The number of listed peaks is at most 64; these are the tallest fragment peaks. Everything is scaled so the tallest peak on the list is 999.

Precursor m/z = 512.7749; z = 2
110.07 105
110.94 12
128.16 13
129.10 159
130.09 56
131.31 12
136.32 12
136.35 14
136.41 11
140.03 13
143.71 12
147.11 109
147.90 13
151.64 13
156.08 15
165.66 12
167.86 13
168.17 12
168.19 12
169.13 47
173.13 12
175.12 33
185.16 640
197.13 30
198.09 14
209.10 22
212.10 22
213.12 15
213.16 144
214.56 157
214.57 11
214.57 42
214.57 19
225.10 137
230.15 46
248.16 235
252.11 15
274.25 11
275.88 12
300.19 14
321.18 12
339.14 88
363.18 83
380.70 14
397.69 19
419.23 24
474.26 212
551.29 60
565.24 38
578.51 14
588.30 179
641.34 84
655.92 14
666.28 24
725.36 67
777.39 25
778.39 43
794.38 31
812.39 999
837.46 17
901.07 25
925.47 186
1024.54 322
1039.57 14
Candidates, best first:
* VISHNPETK | very strong
Mods: none
Elemental formula: C44H73N13O15
Precursor mass error: +0.3 ppm
Protein match: Large ribosomal subunit protein uL2 (RPL8, P62917)
Location: 136-144
Organism: Homo sapiens
Precursor neutral mass: 1023.535 Da
Peptide ends: one end was not made by the enzyme
Stretches of unproven order: P6-E7
Annotation: y7 (812.39) | a2 (185.16) | precursor (1024.54) | y2 (248.16) | y4 (474.26) | y8 (925.47) | y5 (588.30) | y1-H2O (129.10) | b2 (213.16) | int. SH (225.10) | y1 (147.11) | immonium H (110.07) | int. SHN (339.14) | y6++ (363.18) | y6 (725.36) | b5 (551.29) | y1-NH3 (130.09) | y2-H2O (230.15) | y7-H2O (794.38) | b7 (777.39) | int. NP (212.10) | y7-H2O++ (397.69) | int. HN (252.11) | b3 (300.19)

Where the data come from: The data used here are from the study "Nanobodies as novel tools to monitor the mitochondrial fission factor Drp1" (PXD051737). The sample was prepared from Homo sapiens. Proteins were proteolysed with trypsin. Measured on Q Exactive HF. Charge deconvolution was applied to those fragments whose charge was readable.